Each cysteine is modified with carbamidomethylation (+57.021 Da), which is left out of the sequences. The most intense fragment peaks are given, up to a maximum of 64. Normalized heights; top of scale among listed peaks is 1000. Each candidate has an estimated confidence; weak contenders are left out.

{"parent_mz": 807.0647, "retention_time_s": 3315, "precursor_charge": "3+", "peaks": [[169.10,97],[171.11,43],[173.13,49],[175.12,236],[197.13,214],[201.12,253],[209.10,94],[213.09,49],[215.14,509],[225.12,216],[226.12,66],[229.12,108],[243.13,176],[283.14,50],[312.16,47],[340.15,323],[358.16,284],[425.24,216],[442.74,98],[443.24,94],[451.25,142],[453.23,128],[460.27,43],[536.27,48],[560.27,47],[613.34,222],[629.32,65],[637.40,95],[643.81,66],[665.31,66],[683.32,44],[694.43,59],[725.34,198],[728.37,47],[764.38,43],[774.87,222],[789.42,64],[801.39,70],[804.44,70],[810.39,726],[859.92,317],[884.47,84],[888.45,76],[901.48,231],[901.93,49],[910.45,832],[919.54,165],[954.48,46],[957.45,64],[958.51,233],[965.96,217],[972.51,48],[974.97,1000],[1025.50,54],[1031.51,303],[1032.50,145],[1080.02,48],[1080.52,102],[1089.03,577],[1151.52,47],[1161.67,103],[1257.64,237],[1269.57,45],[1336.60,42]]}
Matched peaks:
y_1+ +R: 175.12
y_5+: 613.34
y_6+ +D: 728.37
y_7+ +R: 884.47
y_7++: 442.74
y_11++: 643.81
y_12++ +Y: 725.34
y_13++ +V: 774.87
y_14++ +A: 810.39
y_15++ +V: 859.92
y_16++ +T: 910.45
y_17++ +E: 974.97
y_18++ +I: 1031.51
y_19++ +D: 1089.03
b_2+ +EL: 243.13
b_3+ +D: 358.16
y_11-NH3+: 1269.57
y_16-NH3++: 901.93
y_17-H2O++: 965.96
y_19-H2O++: 1080.02
y_19-NH3++: 1080.52
b_2-H2O+: 225.12
b_3-H2O+: 340.15
b_4-H2O+: 453.23
b_6-H2O+: 683.32
a_2+: 215.14
parent-NH3+++: 801.39
VA internal: 171.11
TV-CO internal: 173.13
TV internal: 201.12
LD internal: 229.12
Peptide call: ELDIETVAVYSEADRDSLHTR, probability 99%
PTMs: none | Monoisotopic mass: 2418.1663 Da | Bond coverage: 13 of 20 | Observed mass: 2418.172 Da | Order not fixed by the main ion series: E1-L2, S11-D14, S17-T20

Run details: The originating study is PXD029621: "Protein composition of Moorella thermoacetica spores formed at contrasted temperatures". The sample is from Moorella thermoacetica ATCC 39073. The study asks how sporulation temperature affects the structure and protein composition of Moorella thermoacetica spores. Spores were produced at the optimal (55 °C) or low-limit (45 °C) temperature, and total spore protein extracts were compared by label-free shotgun proteomics on three biological replicates per temperature. Recorded for this sample: strain: ATCC 39073; material: spores; treatment: sporulation at 55 °C; medium: meat liver agar; extract: total spore protein extract. Proteins were digested with trypsin. These are HCD spectra acquired on Exactive Plus.